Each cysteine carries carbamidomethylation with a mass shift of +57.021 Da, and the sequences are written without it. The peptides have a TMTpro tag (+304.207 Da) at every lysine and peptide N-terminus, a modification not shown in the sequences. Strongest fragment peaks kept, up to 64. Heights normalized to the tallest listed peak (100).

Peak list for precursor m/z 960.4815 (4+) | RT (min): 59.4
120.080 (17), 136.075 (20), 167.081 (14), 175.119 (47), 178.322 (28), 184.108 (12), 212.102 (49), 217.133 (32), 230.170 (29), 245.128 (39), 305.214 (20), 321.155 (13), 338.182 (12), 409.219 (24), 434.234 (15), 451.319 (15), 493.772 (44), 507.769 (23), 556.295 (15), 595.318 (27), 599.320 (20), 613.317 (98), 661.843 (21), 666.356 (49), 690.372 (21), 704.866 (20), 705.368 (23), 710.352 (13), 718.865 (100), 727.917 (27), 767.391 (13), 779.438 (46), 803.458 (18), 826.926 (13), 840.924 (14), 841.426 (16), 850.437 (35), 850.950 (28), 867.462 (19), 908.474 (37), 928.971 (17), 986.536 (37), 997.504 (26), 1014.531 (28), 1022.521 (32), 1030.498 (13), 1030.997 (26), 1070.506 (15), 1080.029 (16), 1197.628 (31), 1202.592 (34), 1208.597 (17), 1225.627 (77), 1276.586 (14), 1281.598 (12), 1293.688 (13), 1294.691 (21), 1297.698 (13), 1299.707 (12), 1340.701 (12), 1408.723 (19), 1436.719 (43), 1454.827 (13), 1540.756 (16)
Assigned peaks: 175.119 y1+ +R, 338.182 y2+ +Y, 409.219 y3+ +A, 595.318 y5+ +SV, 666.356 y6+ +A, 779.438 y7+ +I, 908.474 y8+ +E, 1022.521 y9+ +N, 1454.827 y10+ +K, 727.917 y10++, 850.950 y12++ +MD, 1030.498 y15++ +EDD, 1080.029 y16++ +V, 867.462 b4+, 434.234 b4++, 1014.531 b5+ +F, 507.769 b5++, 556.295 b6++ +P, 1225.627 b7+ +N, 613.317 b7++, 661.843 b8++ +P, 1436.719 b9+ +N, 718.865 b9++, 767.391 b10++ +P, 840.924 b11++ +F, 321.155 y2-NH3+, 850.437 b4-NH3+, 997.504 b5-NH3+, 1208.597 b7-NH3+, 710.352 b9-NH3++, 986.536 a5+, 1197.628 a7+, 1408.723 a9+, 184.108 PN-CO internal, 212.102 PN internal, 217.133 FP-CO internal, 245.128 FP internal, 120.080 imm F, 136.075 imm Y, 305.214 intact tag, 841.426 b11++ isotope, 1030.997 y15++ isotope
Best candidate: ERYNFPNPNPFVEDDMDKNEIASVAYR
ID confidence: 99%
Close rivals: nothing close
PTMs: only the fixed ones
Precursor error: +1.3 ppm
Matched intensity: 75%
Cleavages seen: 19 of 26
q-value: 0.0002
Protein: Eukaryotic translation initiation factor 3 subunit D (EIF3D, O15371)
Organism: Homo sapiens
Residues whose order the peaks leave open: E1-N4, E13-D15, M16-D17, S23-V24

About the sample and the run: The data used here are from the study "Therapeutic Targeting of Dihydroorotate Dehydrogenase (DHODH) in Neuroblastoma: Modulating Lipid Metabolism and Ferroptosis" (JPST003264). Biological source: Homo sapiens. Cells lysed in SDC/SLS phase-transfer buffer, reduced, alkylated, Lys-C/trypsin digested, TMTpro 18-plex labelled, pooled, high-pH reversed-phase fractionated into 8 fractions; nano-LC C18 50 min gradient, Orbitrap Fusion Lumos DDA HCD MS2. Recorded for this sample: strain: SK-N-BE(2)C; material: cells; medium: DMEM with 10% fetal bovine serum; mixed conditions: Regorafenib vs DMSO vehicle, DHODH shRNA knockdown vs LacZ control; fraction: fraction 7. Peptides were produced with trypsin as the protease. Run on Orbitrap Fusion Lumos, fragmented with HCD.